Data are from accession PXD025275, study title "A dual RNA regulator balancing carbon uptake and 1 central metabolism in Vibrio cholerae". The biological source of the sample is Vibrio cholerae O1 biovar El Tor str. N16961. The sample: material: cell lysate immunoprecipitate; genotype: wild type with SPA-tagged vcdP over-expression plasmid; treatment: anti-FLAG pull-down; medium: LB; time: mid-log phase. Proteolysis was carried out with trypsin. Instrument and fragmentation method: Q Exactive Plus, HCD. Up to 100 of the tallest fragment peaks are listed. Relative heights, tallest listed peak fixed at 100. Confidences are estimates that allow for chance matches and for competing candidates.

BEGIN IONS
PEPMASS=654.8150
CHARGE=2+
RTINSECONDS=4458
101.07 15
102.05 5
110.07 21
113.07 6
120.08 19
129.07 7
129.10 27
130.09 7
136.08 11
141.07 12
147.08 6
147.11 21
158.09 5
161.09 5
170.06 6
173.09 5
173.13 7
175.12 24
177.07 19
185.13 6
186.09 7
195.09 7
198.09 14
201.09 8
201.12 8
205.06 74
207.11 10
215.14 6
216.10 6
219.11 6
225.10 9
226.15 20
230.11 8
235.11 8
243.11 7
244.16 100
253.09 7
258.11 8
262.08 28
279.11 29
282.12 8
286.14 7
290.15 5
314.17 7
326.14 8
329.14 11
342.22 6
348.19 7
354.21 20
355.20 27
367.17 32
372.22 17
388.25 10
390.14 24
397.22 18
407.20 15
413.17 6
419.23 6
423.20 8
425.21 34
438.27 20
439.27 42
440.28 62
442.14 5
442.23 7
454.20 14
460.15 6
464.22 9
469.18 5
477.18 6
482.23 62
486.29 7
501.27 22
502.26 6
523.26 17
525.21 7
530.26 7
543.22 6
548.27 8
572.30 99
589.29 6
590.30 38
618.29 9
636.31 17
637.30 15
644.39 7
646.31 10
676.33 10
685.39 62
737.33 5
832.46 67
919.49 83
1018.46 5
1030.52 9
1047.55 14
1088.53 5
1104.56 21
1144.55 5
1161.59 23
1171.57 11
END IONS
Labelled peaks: y1+ (147.11), y2+ (244.16), y3+ (372.22), y4+ (501.27), y5+ (572.30), y6+ (685.39), y7+ (832.46), y8+ (919.49), y9+ (1047.55), y10+ (1104.56), y11+ (1161.59), b2+ (205.06), b3+ (262.08), b4+ (390.14), b5+ (477.18), b7+ (737.33), y1-H2O+ (129.10), y1-NH3+ (130.09), y2-H2O+ (226.15), y3-H2O+ (354.21), y3-NH3+ (355.20), y9-NH3+ (1030.52), y11-NH3+ (1144.55), b2-CH4SO+ (141.07), b3-CH4SO+ (198.09), b4-CH4SO+ (326.14), b5-NH3+ (460.15), a2+ (177.07), precursor-NH3++ (646.31), int GQ-CO (158.09), int AE-CO (173.09), int IA (185.13), int GQ (186.09), int AE (201.09), int SF-CO (207.11), int QS (216.10), int EQ-CO (230.11), int SF (235.11), int GGQ (243.11), int EQ (258.11), int IAE (314.17), int AEQ (329.14), int SFI (348.19), int SFIA (419.23), int IAEQ (442.23), Q immonium (101.07), E immonium (102.05), F immonium (120.08)
ID: M[Oxidation]GGQSFIAEQPK
ID confidence: firm
Close rivals: n/a
Mods: oxidation on M1
Formula: C56H89N15O19S
Precursor error: -1.9 ppm
Share of listed intensity explained: 59%
Protein's organism: Vibrio cholerae
Observed mass: 1307.615 Da
Residues whose order the peaks leave open: none